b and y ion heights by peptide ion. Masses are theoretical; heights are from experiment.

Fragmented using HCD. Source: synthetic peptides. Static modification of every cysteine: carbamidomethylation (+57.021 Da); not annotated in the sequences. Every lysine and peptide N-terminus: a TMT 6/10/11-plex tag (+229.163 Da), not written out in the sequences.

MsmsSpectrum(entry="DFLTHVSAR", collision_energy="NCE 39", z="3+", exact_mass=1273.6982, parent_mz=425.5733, ms2=[(175.119,48,"y1"),(246.156,7,"y2"),(285.161,28,"y5++"),(333.188,65,"y3"),(335.685,3,"y6++"),(345.197,69,"b1"),(422.232,4,"b5++"),(432.257,100,"y4"),(492.266,97,"b2"),(569.315,31,"y5"),(605.350,52,"b3"),(670.363,15,"y6"),(706.397,32,"b4"),(783.447,2,"y7")])

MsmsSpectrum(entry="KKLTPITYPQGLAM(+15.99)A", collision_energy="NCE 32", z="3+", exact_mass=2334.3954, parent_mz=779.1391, ms2=[(237.090,40,"y2"),(308.127,19,"y3"),(421.212,1,"y4"),(472.847,2,"b2++"),(478.233,3,"y5"),(529.389,5,"b3++"),(579.913,24,"b4++"),(587.428,2,"b1"),(628.439,1,"b5++"),(684.981,35,"b6++"),(703.344,7,"y7"),(735.505,68,"b7++"),(817.036,100,"b8++"),(865.563,3,"b9++"),(929.592,20,"b10++"),(958.103,45,"b11++"),(1014.645,14,"b12++"),(1050.163,10,"b13++"),(1057.770,2,"b3"),(1158.818,6,"b4"),(1368.955,2,"b6"),(1470.002,2,"b7"),(1633.066,2,"b8")])

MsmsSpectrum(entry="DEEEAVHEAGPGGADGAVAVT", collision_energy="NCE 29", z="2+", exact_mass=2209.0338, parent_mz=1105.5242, ms2=[(110.071,1,"imm H"),(219.134,1,"y2"),(345.197,6,"b1"),(474.240,4,"b2"),(603.282,5,"b3"),(648.799,16,"b10++"),(697.325,3,"b11++"),(704.347,1,"y16++"),(725.836,8,"b12++"),(732.325,9,"b4"),(754.347,17,"b13++"),(789.865,21,"b14++"),(803.362,20,"b5"),(847.379,54,"b15++"),(875.890,42,"b16++"),(902.430,49,"b6"),(911.408,100,"b17++"),(914.458,5,"y11"),(960.942,87,"b18++"),(971.479,6,"y12"),(996.461,84,"b19++"),(1039.489,18,"b7"),(1042.516,2,"y13"),(1045.995,34,"b20++"),(1168.532,21,"b8"),(1171.559,1,"y14"),(1239.569,17,"b9"),(1296.591,11,"b10"),(1308.618,3,"y15"),(1450.665,1,"b12"),(1693.750,1,"b15")])

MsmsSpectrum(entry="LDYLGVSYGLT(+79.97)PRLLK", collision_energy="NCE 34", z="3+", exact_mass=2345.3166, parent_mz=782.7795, ms2=[(343.254,5,"b1"),(376.276,9,"y1"),(428.303,100,"y5++"),(458.281,12,"b2"),(489.360,3,"y2"),(602.444,4,"y3"),(603.862,2,"y8++"),(621.345,3,"b3"),(734.429,7,"b4"),(791.450,3,"b5"),(806.955,2,"y12++"),(855.598,3,"y5"),(890.518,3,"b6"),(977.551,3,"b7"),(1140.614,2,"b8"),(1197.635,3,"b9")])

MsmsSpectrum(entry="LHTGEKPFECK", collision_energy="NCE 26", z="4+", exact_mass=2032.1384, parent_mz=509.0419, ms2=[(240.660,52,"b2++"),(268.657,7,"y2++"),(291.184,25,"b3++"),(319.695,24,"b4++"),(343.254,44,"b1"),(375.566,100,"b6+++"),(376.276,52,"y1"),(384.216,51,"b5++"),(406.712,4,"y4++"),(407.917,25,"b7+++"),(455.239,53,"y5++"),(456.940,15,"b8+++"),(480.313,55,"b2"),(499.954,11,"b9+++")])

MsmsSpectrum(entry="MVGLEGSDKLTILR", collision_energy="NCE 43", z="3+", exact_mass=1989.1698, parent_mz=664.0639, ms2=[(175.119,100,"y1"),(288.203,12,"y2"),(361.211,75,"b1"),(401.287,8,"y3"),(460.279,27,"b2"),(486.842,39,"y6++"),(502.335,7,"y4"),(517.301,38,"b3"),(544.355,2,"y7++"),(615.419,6,"y5"),(616.382,12,"y9++"),(630.385,21,"b4"),(680.904,3,"y10++"),(688.386,16,"b9++"),(737.446,2,"y11++"),(744.928,9,"b10++"),(759.427,12,"b5"),(765.956,9,"y12++"),(795.452,9,"b11++"),(851.994,2,"b12++"),(908.536,5,"b13++"),(972.677,5,"y6"),(1018.508,10,"b8"),(1231.757,3,"y9"),(1360.800,2,"y10"),(1473.884,1,"y11")])